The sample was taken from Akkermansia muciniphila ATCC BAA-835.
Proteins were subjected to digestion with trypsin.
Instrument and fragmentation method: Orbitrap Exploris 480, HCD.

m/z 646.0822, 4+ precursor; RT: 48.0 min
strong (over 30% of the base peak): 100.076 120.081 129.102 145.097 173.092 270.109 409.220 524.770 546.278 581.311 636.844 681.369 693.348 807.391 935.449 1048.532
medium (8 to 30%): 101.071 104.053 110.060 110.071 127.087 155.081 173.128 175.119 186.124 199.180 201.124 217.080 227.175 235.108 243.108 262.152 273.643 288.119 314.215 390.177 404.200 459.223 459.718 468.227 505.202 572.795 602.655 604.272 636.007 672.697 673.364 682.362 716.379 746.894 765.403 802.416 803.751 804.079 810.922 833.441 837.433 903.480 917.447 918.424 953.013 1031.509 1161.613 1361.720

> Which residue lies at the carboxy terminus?
Arginine [R].

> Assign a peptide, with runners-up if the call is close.
ATDFNQVGKQMSLLLQNFHFSR
Certainty: very high

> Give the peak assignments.
175.119 [y_1]; 262.152 [y_2]; 409.220 [y_3]; 546.278 [y_4]; 273.643 [y_4++]; 693.348 [y_5]; 807.391 [y_6]; 404.200 [y_6++]; 935.449 [y_7]; 468.227 [y_7++]; 1048.532 [y_8]; 524.770 [y_8++]; 1161.613 [y_9]; 581.311 [y_9++]; 681.369 [y_11++]; 746.894 [y_12++]; 810.922 [y_13++]; 903.480 [y_15++]; 602.655 [y_15+++]; 953.013 [y_16++]; 716.379 [y_18+++]; 765.403 [y_19+++]; 803.751 [y_20+++]; 837.433 [y_21+++]; 173.092 [b_2]; 288.119 [b_3]; 917.447 [y_7-H2O]; 918.424 [y_7-NH3]; 459.223 [y_7-H2O++]; 459.718 [y_7-NH3++]; 1031.509 [y_8-NH3]; 572.795 [y_9-NH3++]; 802.416 [y_13-NH3++]; 155.081 [b_2-H2O]; 270.109 [b_3-H2O]; 145.097 [a_2]; 173.128 [int SL-CO]; 186.124 [int GK]; 199.180 [int LL-CO]; 201.124 [int SL]; 217.080 [int TD]; 227.175 [int LL]; 235.108 [int FS]; 243.108 [int NQ]; 390.177 [int FNQ]; 505.202 [int DFNQ]; 101.071 [Q immonium]; 104.053 [M immonium]; 110.071 [H immonium]; 120.081 [F immonium]; 804.079 [y_20+++ iso1]

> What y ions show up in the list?
y1, y2, y3, y4, y5, y6, y7, y8, y9, y11, y12, y13, y15, y16, y18, y19, y20 and y21.

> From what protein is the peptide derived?
Carboxyl-terminal protease (Amuc_1631, B2UM07), residues 38 to 59.

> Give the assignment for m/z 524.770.
m/z 524.770 is y_8++: the last 8 residues (LQNFHFSR), charge 2+.